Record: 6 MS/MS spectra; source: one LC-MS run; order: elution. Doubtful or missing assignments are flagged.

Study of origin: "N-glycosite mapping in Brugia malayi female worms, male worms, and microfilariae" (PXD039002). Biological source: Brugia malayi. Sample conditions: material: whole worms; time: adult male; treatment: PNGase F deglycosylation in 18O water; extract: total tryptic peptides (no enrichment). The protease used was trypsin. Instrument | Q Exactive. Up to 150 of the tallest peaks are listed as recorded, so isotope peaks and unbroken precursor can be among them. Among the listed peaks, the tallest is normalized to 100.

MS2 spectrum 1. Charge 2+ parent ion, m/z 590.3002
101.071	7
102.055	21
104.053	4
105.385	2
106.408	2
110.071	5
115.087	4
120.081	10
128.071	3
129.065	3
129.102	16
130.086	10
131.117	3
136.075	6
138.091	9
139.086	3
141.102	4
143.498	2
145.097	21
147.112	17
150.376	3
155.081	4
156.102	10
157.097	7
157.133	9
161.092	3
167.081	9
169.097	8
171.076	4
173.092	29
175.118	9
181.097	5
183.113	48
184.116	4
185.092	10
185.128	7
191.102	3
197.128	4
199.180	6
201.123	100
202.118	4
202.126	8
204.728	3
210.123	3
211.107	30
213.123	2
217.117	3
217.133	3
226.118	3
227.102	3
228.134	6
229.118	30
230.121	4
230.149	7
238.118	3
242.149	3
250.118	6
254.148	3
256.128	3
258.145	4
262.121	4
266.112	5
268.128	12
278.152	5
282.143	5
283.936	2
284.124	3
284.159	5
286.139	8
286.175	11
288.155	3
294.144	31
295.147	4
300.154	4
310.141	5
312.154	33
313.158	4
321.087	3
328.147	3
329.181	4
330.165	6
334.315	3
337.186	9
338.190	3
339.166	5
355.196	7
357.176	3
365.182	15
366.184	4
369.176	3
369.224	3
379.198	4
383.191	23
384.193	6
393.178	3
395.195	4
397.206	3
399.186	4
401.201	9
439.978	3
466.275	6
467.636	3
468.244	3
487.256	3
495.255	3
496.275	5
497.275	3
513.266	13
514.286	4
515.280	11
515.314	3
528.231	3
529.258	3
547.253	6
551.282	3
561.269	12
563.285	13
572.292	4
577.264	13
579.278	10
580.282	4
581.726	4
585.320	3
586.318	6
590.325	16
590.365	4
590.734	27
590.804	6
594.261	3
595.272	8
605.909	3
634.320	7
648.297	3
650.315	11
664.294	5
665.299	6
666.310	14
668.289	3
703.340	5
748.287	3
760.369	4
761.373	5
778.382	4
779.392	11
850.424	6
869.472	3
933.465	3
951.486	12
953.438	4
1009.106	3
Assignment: EVTALAP(+15.99)STM(+15.99)K [likely, 70%]
Measured neutral mass: 1178.586 Da
Fragment assignments:
- y1+, 147.112
- y2+, 294.144
- y3+, 395.195
- y5+, 595.272
- y6+, 666.310
- y7+, 779.392
- y8+, 850.424
- y9+, 951.486
- b2+, 229.118
- b3+, 330.165
- b4+, 401.201
- b5+, 514.286
- b6+, 585.320
- y1-H2O+, 129.102
- y1-NH3+, 130.086
- y2-CH4SO+, 230.149
- y5-H2O+, 577.264
- y6-H2O+, 648.297
- y9-H2O+, 933.465
- b2-H2O+, 211.107
- b3-H2O+, 312.154
- b4-H2O+, 383.191
- b5-H2O+, 496.275
- a1+, 102.055
- a2+, 201.123
- int(TA-CO), 145.097
- int(TA-H2O), 155.081
- int(AP(+15.99)-CO), 157.097
- int(AL-CO), 157.133
- int(TA), 173.092
- int(AP(+15.99)), 185.092
- int(AL), 185.128
- int(TAL), 286.175
- Imm-M, 104.053
- a2+ M+1, 202.126
- b2+ M+1, 230.121
- y2+ M+1, 295.147
- b3-H2O+ M+1, 313.158
- b4-H2O+ M+1, 384.193
- b5-H2O+ M+1, 497.275

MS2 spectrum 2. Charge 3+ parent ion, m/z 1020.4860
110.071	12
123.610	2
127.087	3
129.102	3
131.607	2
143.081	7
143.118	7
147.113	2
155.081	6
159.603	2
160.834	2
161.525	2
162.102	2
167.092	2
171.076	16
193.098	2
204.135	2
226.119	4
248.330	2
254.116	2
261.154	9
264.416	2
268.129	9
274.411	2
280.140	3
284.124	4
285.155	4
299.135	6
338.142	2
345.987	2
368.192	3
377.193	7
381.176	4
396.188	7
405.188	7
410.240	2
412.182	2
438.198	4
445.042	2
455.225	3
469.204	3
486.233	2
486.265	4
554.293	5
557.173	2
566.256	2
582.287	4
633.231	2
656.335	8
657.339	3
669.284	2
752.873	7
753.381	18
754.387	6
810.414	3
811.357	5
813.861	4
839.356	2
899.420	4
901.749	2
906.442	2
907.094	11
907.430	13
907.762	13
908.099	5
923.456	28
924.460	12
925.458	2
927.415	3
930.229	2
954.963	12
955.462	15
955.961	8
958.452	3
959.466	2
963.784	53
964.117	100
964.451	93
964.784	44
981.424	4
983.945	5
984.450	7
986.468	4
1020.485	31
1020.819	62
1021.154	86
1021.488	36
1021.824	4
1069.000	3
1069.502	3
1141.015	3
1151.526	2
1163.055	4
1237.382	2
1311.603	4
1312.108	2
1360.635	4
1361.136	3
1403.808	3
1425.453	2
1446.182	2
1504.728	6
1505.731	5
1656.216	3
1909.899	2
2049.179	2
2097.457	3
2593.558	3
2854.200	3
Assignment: GLP(+15.99)GPP(+15.99)GQSGEAAPP(+15.99)GHPGEQGIP(+15.99)GPP(+15.99)GPQGGK [unlikely, 35%]
Measured neutral mass: 3058.436 Da
Fragment assignments:
- y1+, 147.113
- y2+, 204.135
- y3+, 261.154
- y5+, 486.265
- y7+, 656.335
- y8+, 753.381
- y8++, 377.193
- y9+, 810.414
- y10+, 923.456
- y16+, 1504.728
- y16++, 752.873
- y19++, 906.442
- y20++, 954.963
- y28++, 1311.603
- y31+++, 963.784
- b13+, 1151.526
- b21++, 983.945
- b23++, 1069.000
- y1-H2O+, 129.102
- a2+, 143.118
- precursor+++, 1020.485
- int(P(+15.99)GP), 268.129
- int(PGE), 284.124
- int(P(+15.99)GQ), 299.135
- int(P(+15.99)GPP(+15.99)), 381.176
- int(PP(+15.99)GQ), 396.188
- int(PP(+15.99)GH), 405.188
- int(PGEQ), 412.182
- int(P(+15.99)GPP(+15.99)G), 438.198
- int(PGEQG), 469.204
- int(P(+15.99)GPP(+15.99)GQ), 566.256
- int(PGEQGI), 582.287
- Imm-H, 110.071
- y7+ M+1, 657.339
- y8+ M+1, 754.387
- y10+ M+1, 924.460
- y10+ M+2, 925.458
- y20++ M+1, 955.462
- y20++ M+2, 955.961
- y31+++ M+1, 964.117
- y31+++ M+2, 964.451
- y31+++ M+3, 964.784
- b21++ M+1, 984.450
- precursor+++ M+1, 1020.819
- precursor+++ M+2, 1021.154
- precursor+++ M+3, 1021.488
- b23++ M+1, 1069.502
- y28++ M+1, 1312.108
- y16+ M+1, 1505.731

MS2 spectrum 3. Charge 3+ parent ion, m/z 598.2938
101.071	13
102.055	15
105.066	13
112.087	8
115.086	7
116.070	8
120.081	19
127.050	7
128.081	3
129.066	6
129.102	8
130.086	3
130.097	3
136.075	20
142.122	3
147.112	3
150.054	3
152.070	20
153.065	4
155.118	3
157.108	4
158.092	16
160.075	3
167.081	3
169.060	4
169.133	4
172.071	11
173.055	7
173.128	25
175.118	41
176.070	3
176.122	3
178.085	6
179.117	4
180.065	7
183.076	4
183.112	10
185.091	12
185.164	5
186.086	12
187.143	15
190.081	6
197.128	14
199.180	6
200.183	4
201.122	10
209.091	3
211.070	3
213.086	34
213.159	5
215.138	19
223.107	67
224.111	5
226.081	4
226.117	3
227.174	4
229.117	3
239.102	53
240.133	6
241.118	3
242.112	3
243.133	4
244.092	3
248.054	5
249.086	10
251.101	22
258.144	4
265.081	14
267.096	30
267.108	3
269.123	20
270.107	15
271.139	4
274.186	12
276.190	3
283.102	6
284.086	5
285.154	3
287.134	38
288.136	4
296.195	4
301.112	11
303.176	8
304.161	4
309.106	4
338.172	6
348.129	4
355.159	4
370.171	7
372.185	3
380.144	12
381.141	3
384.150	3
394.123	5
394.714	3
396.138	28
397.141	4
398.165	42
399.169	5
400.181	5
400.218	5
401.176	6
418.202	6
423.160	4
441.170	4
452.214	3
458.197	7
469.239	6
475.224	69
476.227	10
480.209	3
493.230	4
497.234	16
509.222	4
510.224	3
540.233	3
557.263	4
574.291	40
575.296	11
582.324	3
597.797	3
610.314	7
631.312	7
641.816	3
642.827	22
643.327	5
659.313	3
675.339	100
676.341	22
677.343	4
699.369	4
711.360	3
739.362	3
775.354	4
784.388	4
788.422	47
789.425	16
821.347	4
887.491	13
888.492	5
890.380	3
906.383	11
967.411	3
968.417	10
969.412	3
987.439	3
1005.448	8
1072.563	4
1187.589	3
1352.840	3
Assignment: unidentified
Measured neutral mass: 1791.860 Da

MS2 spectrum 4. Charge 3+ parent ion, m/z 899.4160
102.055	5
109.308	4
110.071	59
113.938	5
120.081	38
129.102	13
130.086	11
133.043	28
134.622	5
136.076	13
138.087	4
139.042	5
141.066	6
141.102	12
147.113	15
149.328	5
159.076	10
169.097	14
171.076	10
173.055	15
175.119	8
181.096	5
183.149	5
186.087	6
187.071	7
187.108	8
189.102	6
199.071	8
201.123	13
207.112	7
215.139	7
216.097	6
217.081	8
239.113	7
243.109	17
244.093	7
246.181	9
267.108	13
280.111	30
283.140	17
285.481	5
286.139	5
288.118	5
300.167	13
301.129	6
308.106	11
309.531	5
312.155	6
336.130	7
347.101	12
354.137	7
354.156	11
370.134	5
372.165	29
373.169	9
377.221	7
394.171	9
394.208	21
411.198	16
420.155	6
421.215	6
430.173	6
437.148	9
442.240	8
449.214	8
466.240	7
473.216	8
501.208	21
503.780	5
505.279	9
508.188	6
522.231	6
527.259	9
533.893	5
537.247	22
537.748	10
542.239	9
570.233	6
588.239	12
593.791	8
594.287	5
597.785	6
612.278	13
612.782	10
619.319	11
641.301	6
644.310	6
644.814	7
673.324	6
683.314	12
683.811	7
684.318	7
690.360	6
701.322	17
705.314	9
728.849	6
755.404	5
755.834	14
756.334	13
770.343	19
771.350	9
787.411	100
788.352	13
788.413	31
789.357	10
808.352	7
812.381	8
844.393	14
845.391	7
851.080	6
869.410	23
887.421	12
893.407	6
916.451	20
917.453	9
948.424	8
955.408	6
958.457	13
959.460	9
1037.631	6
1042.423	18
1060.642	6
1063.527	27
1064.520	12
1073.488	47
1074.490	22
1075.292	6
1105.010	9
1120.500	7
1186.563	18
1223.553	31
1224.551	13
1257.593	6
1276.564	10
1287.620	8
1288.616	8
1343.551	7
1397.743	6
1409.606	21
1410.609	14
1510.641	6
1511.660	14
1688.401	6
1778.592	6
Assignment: AYHESLSVADITN(+0.98)AC(+57.02)FEPANQMVK [confident, 98%]
Error: +0.1 ppm | Cleavages seen: 20 of 23 | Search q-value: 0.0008 | Protein: Tubulin alpha chain (Bm2748, A0A4E9EU60) | Species: Brugia malayi | Measured neutral mass: 2695.226 Da
Fragment assignments:
- y1+, 147.113
- y2+, 246.181
- y3+, 377.221
- y4+, 505.279
- y5+, 619.319
- y6+, 690.360
- y7+, 787.411
- y7++, 394.208
- y8+, 916.451
- y9+, 1063.527
- y10+, 1223.553
- y10++, 612.278
- y12+, 1409.606
- y12++, 705.314
- y13+, 1510.641
- y13++, 755.834
- y14++, 812.381
- b3+, 372.165
- b4+, 501.208
- b5+, 588.239
- b6+, 701.322
- b7+, 788.352
- b8+, 887.421
- b9+, 958.457
- b10+, 1073.488
- b10++, 537.247
- b11+, 1186.563
- b11++, 593.791
- b12+, 1287.620
- b12++, 644.310
- b17++, 955.408
- y1-H2O+, 129.102
- y1-NH3+, 130.086
- y6-NH3+, 673.324
- y11-H2O+, 1276.564
- b3-H2O+, 354.156
- b5-H2O+, 570.233
- b6-H2O+, 683.314
- b7-H2O+, 770.343
- b8-H2O+, 869.410
- b15-H2O++, 808.352
- a2+, 207.112
- a4+, 473.216
- precursor-H2O+++, 893.407
- int(PA-CO), 141.102
- int(AD-CO), 159.076
- int(PA), 169.097
- int(AN), 186.087
- int(AD), 187.071
- int(SV), 187.108
- int(ES-H2O), 199.071
- int(SL), 201.123
- int(IT), 215.139
- int(ES), 217.081
- int(HE-CO), 239.113
- int(NQ), 243.109
- int(HE), 267.108
- int(C(+57.02)F-CO), 280.111
- int(PAN), 283.140
- int(VAD), 286.139
- int(TN(+0.98)A), 288.118
- int(YH), 301.129
- int(C(+57.02)F), 308.106
- int(HES-H2O), 336.130
- int(N(+0.98)AC(+57.02)), 347.101
- int(HES), 354.137
- int(SVAD), 373.169
- int(PANQ), 411.198
- int(YHE), 430.173
- int(C(+57.02)FE), 437.148
- int(AC(+57.02)FE), 508.188
- int(PANQM), 542.239
- int(PANQMV), 641.301
- Imm-E, 102.055
- Imm-H, 110.071
- Imm-F, 120.081
- Imm-C(cam), 133.043
- Imm-Y, 136.076
- b10++ M+1, 537.748
- b11++ M+1, 594.287
- y10++ M+1, 612.782
- b12++ M+1, 644.814
- b6-H2O+ M+1, 684.318
- y13++ M+1, 756.334
- b7-H2O+ M+1, 771.350
- y7+ M+1, 788.413
- b7+ M+1, 789.357
- y8+ M+1, 917.453
- b9+ M+1, 959.460
- b10+ M+1, 1074.490
- y10+ M+1, 1224.551
- b12+ M+1, 1288.616
- y12+ M+1, 1410.609

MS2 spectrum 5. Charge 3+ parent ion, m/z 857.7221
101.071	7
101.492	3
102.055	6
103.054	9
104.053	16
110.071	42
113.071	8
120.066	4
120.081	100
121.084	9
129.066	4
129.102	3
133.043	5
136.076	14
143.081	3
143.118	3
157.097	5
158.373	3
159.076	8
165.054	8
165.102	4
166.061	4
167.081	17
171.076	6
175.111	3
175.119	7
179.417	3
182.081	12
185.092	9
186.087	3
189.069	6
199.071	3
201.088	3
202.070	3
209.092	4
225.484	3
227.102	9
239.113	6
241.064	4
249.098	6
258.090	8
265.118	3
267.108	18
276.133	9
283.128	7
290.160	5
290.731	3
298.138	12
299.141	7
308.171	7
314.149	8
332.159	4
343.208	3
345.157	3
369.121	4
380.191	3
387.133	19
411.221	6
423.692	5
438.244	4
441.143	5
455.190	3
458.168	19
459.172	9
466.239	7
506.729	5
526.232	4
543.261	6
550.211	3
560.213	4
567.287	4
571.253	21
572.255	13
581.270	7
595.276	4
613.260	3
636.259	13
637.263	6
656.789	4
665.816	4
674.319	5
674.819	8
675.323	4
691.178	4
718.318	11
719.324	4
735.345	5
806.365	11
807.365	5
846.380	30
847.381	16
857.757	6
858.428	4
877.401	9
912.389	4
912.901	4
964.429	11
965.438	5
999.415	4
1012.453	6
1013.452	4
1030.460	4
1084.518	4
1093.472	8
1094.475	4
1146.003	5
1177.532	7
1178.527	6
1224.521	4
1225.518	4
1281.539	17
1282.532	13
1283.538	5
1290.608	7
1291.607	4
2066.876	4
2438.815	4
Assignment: C(+57.02)PEALFQPSFLGMESAGIHESTY [confident, 99%]
Error: -0.5 ppm | Cleavages seen: 17 of 22 | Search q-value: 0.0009 | Measured neutral mass: 2570.144 Da
Fragment assignments:
- y1+, 182.081
- y2+, 283.128
- y5+, 636.259
- y7+, 806.365
- y8+, 877.401
- y9+, 964.429
- y10+, 1093.472
- y11+, 1224.521
- y12+, 1281.539
- b2+, 258.090
- b3+, 387.133
- b4+, 458.168
- b5+, 571.253
- b6+, 718.318
- b7+, 846.380
- b9+, 1030.460
- b10+, 1177.532
- b11+, 1290.608
- y2-H2O+, 265.118
- b3-H2O+, 369.121
- b9-H2O+, 1012.453
- a1+, 133.043
- a5+, 543.261
- int(AG), 129.066
- int(PS-CO), 157.097
- int(SA), 159.076
- int(PS-H2O), 167.081
- int(PS), 185.092
- int(GM), 189.069
- int(EA), 201.088
- int(PE-H2O), 209.092
- int(PE), 227.102
- int(HE-CO), 239.113
- int(HE-H2O), 249.098
- int(HE), 267.108
- int(FQ), 276.133
- int(PEA), 298.138
- int(GIH), 308.171
- int(PSF-H2O), 314.149
- int(PSF), 332.159
- int(IHE), 380.191
- int(PEAL), 411.221
- int(HEST), 455.190
- Imm-Q, 101.071
- Imm-E, 102.055
- Imm-M, 104.053
- Imm-H, 110.071
- Imm-F, 120.081
- Imm-Y, 136.076
- Imm-F M+1, 121.084
- b4+ M+1, 459.172
- b5+ M+1, 572.255
- y5+ M+1, 637.263
- b6+ M+1, 719.324
- y7+ M+1, 807.365
- b7+ M+1, 847.381
- y9+ M+1, 965.438
- b9-H2O+ M+1, 1013.452
- y10+ M+1, 1094.475
- b10+ M+1, 1178.527
- y11+ M+1, 1225.518
- y12+ M+1, 1282.532
- y12+ M+2, 1283.538
- b11+ M+1, 1291.607

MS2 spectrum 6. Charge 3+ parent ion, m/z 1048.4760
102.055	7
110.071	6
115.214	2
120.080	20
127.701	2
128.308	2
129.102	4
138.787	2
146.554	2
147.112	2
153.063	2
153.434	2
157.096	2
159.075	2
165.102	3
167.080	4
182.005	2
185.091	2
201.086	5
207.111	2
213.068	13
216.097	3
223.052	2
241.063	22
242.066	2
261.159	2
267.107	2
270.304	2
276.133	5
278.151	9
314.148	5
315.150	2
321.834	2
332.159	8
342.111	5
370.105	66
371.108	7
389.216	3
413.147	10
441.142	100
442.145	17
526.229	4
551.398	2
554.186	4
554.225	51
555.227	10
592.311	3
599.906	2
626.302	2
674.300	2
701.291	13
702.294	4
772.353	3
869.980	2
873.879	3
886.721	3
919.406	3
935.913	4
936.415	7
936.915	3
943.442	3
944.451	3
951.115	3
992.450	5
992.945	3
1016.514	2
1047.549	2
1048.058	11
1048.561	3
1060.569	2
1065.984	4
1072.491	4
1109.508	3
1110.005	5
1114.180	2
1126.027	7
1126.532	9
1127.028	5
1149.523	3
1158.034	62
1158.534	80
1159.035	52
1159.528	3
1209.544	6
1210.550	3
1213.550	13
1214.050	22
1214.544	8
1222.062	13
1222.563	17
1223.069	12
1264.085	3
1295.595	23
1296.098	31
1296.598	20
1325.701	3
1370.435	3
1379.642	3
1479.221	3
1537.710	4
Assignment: C(+39.99)PEALFQPSFLGM(+15.99)ESAGIHESTYNSIMK [likely, 75%]
Measured neutral mass: 3142.406 Da
Fragment assignments:
- y1+, 147.112
- y2+, 278.151
- y5+, 592.311
- y8+, 943.442
- y9+, 1072.491
- y10+, 1209.544
- y12+, 1379.642
- y14+, 1537.710
- y17++, 935.913
- y18++, 992.450
- y19++, 1065.984
- y20++, 1109.508
- y21++, 1158.034
- y22++, 1222.062
- y23++, 1295.595
- b2+, 241.063
- b3+, 370.105
- b4+, 441.142
- b5+, 554.225
- b6+, 701.291
- y1-H2O+, 129.102
- y21-CH4SO++, 1126.027
- y21-NH3++, 1149.523
- y22-NH3++, 1213.550
- b2-H2O+, 223.052
- a2+, 213.068
- a3+, 342.111
- a4+, 413.147
- a5+, 526.229
- int(PS-CO), 157.096
- int(SA), 159.075
- int(PS-H2O), 167.080
- int(PS), 185.091
- int(EA), 201.086
- int(SAG), 216.097
- int(LF), 261.159
- int(HE), 267.107
- int(FQ), 276.133
- int(PSF-H2O), 314.148
- int(PSF), 332.159
- int(LFQ), 389.216
- Imm-E, 102.055
- Imm-H, 110.071
- Imm-F, 120.080
- b2+ M+1, 242.066
- int(PSF-H2O) M+1, 315.150
- b3+ M+1, 371.108
- b4+ M+1, 442.145
- b5+ M+1, 555.227
- b6+ M+1, 702.294
- y17++ M+1, 936.415
- y17++ M+2, 936.915
- y8+ M+1, 944.451
- y18++ M+1, 992.945
- y20++ M+1, 1110.005
- y21-CH4SO++ M+1, 1126.532
- y21-CH4SO++ M+2, 1127.028
- y21++ M+1, 1158.534
- y21++ M+2, 1159.035
- y21++ M+3, 1159.528
- y10+ M+1, 1210.550
- y22-NH3++ M+1, 1214.050
- y22-NH3++ M+2, 1214.544
- y22++ M+1, 1222.563
- y22++ M+2, 1223.069
- y23++ M+1, 1296.098
- y23++ M+2, 1296.598